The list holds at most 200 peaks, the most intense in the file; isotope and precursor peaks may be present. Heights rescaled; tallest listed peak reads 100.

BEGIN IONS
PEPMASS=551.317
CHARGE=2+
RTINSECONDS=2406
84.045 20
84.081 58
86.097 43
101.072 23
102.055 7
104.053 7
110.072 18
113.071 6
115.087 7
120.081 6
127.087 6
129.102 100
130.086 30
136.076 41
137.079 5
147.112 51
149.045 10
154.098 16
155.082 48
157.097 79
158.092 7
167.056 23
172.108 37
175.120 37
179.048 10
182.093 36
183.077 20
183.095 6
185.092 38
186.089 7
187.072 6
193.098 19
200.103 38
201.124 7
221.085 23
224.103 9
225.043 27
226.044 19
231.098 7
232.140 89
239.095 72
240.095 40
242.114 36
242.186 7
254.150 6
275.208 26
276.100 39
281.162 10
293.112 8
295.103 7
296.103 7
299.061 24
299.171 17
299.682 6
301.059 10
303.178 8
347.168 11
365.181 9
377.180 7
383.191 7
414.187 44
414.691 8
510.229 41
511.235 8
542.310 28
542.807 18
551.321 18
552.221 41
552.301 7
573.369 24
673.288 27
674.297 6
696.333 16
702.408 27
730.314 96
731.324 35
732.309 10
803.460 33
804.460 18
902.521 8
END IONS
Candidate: QAVTEANLKK
How sure: near certain, 99%
Competing matches: -
Modifications: none
Chemical formula: C47H84N14O16
Cleavages seen: 6 of 9
Measured neutral mass: 1100.619 Da
Stretches of unproven order: Q1-A2, A6-L8
Ions assigned: 129.102 [y1-H2O], 84.081 [imm(K-NH3)], 147.112 [y1], 86.097 [imm(L/I)], 200.103 [b2], 172.108 [a2], 182.093 [b2-H2O], 803.460 [y7], 130.086 [y1-NH3], 542.310 [p-H2O²⁺], 702.408 [y6], 275.208 [y2], 573.369 [y5], 101.072 [a1], 84.045 [imm(E-H2O)], 183.077 [b2-NH3], 542.807 [p-H2O²⁺ iso1], 804.460 [y7 iso1], 299.171 [b3], 696.333 [b7-H2O], 281.162 [b3-H2O], 902.521 [y8], 102.055 [imm(E)], 383.191 [b4-NH3], 183.095 [b2-H2O iso1]

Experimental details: Material from Glycine max was analysed. The sample: material: leaf; setting: growth chamber, vermiculite; time: 28 days after planting. The protease used was trypsin. Recorded on Q Exactive HF.